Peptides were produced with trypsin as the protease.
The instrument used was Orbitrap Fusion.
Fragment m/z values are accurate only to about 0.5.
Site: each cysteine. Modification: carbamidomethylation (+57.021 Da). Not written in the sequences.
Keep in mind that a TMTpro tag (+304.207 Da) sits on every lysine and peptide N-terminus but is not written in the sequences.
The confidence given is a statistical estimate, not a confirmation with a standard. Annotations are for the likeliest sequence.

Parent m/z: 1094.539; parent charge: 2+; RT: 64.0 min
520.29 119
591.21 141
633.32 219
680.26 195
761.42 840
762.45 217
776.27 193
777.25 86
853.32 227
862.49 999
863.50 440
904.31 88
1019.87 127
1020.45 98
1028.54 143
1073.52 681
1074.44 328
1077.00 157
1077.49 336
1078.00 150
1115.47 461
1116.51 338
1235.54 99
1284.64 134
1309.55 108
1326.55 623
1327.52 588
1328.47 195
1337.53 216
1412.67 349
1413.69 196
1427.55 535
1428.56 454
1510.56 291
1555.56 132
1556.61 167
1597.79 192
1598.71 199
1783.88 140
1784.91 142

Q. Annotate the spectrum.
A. 591.21 (y5); 776.27 (y7); 904.31 (y8); 1115.47 (y10); 1326.55 (y12); 1427.55 (y13); 1555.56 (y14); 520.29 (b2); 633.32 (b3); 761.42 (b4); 862.49 (b5); 1073.52 (b7); 1284.64 (b9); 1412.67 (b10); 1597.79 (b12); 1783.88 (b13); 1309.55 (y12-NH3); 762.45 (b4 M+1); 777.25 (y7 M+1); 863.50 (b5 M+1); 1074.44 (b7 M+1); 1116.51 (y10 M+1); 1327.52 (y12 M+1); 1413.69 (b10 M+1); 1428.56 (y13 M+1); 1598.71 (b12 M+1); 1784.91 (b13 M+1)

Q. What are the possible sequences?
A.
* SQIQTPNPNQGQWSGQN, probability 99%